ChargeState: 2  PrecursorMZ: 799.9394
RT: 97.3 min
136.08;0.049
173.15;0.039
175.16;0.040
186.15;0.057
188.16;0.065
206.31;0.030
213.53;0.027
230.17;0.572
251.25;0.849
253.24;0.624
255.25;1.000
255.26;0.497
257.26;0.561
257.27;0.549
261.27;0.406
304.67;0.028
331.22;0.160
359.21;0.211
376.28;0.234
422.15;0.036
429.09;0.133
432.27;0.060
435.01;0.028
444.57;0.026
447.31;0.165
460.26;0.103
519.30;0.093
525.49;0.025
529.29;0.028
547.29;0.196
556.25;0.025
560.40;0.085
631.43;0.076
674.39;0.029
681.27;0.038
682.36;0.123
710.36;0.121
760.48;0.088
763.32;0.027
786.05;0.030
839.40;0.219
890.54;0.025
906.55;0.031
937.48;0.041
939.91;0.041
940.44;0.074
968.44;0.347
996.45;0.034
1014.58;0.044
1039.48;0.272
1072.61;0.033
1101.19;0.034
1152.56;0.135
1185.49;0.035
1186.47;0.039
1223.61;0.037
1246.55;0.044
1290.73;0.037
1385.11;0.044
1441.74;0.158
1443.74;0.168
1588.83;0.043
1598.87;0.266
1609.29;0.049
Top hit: [TMT6plex]-ETSYEEALAK[TMT6plex] [high, 99%]
Chemical formula: C65[13C]8H117N13[15N]2O24
Error: +2.3 ppm
Explained intensity: 38%
Neutral mass: 1597.864 Da
Ions assigned:
ion	m/z
immonium Y	136.08
tag ion	230.17
a1	331.22
b1	359.21
y1	376.28
internal YEE	422.15
a2	432.27
y2	447.31
b2	460.26
a3	519.30
b3-H2O	529.29
b3	547.29
y3	560.40
y4	631.43
a4	682.36
b4	710.36
y5	760.48
b5	839.40
a6	940.44
b6	968.44
b7	1039.48
b8	1152.56
b9	1223.61
precursor	1598.87

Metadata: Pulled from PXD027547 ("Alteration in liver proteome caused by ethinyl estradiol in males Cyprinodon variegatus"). The sample was sourced from Cyprinodon variegatus. Experimental condition: run type: fraction series; material: liver; sex: male; TMT mix: 5 ethinyl estradiol 100 ng/L pools and 5 solvent control (DMSO) pools; time: 7 days exposure. enzyme=trypsin. Data were collected on LTQ Orbitrap Elite.